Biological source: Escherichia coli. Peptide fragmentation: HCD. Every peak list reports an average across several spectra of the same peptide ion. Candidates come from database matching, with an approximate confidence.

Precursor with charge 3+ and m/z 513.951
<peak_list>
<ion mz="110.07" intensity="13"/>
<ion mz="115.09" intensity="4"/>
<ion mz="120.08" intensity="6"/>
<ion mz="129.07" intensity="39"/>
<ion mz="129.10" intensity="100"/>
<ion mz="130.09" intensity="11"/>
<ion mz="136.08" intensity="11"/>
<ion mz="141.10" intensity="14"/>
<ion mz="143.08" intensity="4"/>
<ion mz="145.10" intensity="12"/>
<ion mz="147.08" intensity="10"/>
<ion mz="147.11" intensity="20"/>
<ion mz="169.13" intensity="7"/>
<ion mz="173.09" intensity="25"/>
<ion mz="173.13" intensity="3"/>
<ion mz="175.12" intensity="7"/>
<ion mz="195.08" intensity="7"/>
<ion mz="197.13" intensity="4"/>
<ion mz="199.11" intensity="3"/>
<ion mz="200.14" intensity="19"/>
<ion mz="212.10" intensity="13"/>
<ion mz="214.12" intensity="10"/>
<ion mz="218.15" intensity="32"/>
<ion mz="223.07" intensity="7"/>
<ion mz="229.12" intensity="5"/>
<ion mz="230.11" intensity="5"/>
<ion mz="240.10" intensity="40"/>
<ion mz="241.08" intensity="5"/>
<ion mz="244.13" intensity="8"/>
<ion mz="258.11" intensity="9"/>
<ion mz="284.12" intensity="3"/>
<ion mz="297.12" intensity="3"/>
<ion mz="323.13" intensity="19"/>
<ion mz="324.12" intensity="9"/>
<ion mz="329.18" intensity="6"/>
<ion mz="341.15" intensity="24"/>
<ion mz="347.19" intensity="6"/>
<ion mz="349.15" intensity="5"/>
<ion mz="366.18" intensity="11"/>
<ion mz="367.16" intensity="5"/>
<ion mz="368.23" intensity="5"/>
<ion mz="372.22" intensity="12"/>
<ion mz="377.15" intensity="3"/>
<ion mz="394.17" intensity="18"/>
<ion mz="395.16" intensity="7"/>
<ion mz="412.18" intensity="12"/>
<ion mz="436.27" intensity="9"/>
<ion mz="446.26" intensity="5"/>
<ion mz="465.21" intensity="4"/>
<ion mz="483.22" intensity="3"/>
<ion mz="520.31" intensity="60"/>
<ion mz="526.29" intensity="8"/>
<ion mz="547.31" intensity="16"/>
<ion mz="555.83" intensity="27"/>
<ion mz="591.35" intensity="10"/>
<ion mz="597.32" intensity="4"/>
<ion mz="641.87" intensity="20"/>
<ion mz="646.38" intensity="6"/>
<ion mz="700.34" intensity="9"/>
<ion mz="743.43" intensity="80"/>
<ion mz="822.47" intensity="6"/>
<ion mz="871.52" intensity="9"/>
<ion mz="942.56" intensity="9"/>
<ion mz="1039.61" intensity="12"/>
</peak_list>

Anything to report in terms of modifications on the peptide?
No modifications to list.

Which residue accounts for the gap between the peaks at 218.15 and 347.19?
With a residue mass of 129.04, glutamate (E) matches the gap of 129.04.

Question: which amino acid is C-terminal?
It is lysine (K).

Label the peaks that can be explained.
y1	147.11
y2	218.15
y3	347.19
y4	446.26
y5	547.31
y6	646.38
y7	743.43
y7 2+	372.22
y8	871.52
y8 2+	436.27
y9	942.56
y10	1039.61
y10 2+	520.31
y11 2+	555.83
y12 2+	591.35
y13 2+	641.87
b2	258.11
b12 2+	597.32
y1-H2O	129.10
y1-NH3	130.09
y2-H2O	200.14
y3-H2O	329.18
b2-H2O	240.10
b2-NH3	241.08
b3-H2O	341.15
b4-H2O	412.18
b5-H2O	483.22
a2	230.11
int. AA-CO	115.09
int. AA	143.08
int. TA-CO	145.10
int. PV-CO	169.13
int. TA	173.09
int. PV	197.13
int. VE	229.12
int. TAA	244.13
int. APAK	368.23
int. PVTVE	526.29

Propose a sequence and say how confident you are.
EQTAAPAKPVTVEAK (prob. 0.99)

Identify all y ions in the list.
y1, y2, y3, y4, y5, y6, y7, y8, y9, y10, y11, y12 and y13.

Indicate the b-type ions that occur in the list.
b2 and b12.

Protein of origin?
Cytochrome c-552 (nrfA, P0ABK9), residues 27 to 41.